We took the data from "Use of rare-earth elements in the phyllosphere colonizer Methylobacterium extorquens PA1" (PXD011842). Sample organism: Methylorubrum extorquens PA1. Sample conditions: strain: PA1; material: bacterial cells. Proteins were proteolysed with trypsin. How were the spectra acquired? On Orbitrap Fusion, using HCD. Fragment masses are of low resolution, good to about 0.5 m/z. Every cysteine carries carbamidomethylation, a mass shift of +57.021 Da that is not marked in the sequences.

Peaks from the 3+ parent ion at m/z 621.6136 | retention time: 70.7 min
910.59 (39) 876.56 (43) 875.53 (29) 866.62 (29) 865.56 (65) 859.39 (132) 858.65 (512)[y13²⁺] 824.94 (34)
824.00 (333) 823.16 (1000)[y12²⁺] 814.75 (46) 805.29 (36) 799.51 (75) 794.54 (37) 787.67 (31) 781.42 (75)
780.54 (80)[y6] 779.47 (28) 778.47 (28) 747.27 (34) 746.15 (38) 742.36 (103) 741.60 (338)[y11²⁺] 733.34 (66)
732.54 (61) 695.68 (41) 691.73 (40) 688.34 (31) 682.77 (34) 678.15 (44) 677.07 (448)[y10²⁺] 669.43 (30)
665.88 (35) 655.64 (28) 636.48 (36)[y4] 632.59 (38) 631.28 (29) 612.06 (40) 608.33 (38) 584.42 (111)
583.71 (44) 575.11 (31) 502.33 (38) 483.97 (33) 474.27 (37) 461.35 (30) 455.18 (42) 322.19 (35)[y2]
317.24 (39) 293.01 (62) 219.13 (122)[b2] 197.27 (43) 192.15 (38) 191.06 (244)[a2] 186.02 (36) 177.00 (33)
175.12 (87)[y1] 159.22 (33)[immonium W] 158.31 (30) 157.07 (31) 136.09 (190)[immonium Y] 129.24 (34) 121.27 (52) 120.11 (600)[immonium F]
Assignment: FAYEWRDDSGQWFR
Confidence: secure, 99%
Next best: none
PTMs: none; Formula: C87H111N23O24; Precursor mass error: +0.9 ppm; Bond coverage: 8 of 13; Measured neutral mass: 1861.819 Da; Stretches of unproven order: W5-D8, S9-G10, Q11-W12